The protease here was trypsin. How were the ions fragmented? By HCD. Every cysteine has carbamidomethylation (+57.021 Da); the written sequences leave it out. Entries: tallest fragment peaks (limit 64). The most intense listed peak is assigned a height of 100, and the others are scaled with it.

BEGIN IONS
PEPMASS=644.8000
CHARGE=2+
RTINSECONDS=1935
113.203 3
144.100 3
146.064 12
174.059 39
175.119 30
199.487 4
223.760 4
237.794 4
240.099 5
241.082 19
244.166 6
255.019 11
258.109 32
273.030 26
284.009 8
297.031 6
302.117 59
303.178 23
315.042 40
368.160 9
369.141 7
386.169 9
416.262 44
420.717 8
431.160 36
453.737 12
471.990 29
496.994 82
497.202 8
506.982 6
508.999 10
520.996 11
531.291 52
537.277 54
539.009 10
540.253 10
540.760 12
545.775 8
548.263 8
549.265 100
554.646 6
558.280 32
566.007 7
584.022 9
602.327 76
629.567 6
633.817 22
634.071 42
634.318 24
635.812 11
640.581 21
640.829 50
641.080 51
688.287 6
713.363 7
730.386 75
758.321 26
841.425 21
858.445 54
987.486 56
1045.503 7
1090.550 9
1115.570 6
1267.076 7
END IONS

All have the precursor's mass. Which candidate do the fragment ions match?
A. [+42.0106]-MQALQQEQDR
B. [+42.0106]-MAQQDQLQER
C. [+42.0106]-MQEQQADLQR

Answer: C
Matching b and y ions: 5 for A, 3 for B and 13 for C.

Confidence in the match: 99%
Identified fragments: a1 = 146.064, b1 = 174.059, y1 = 175.119, internal QE-18 = 240.099, internal QE = 258.109, b2 = 302.117, y2 = 303.178, internal QEQ-18 = 368.160, internal QEQ = 386.169, y3 = 416.262, y7-18^2 = 420.717, b3 = 431.160, y4 = 531.291, y9^2 = 558.280, y5 = 602.327, y6-17 = 713.363, y6 = 730.386, b6 = 758.321, y7-17 = 841.425, y7 = 858.445, y8 = 987.486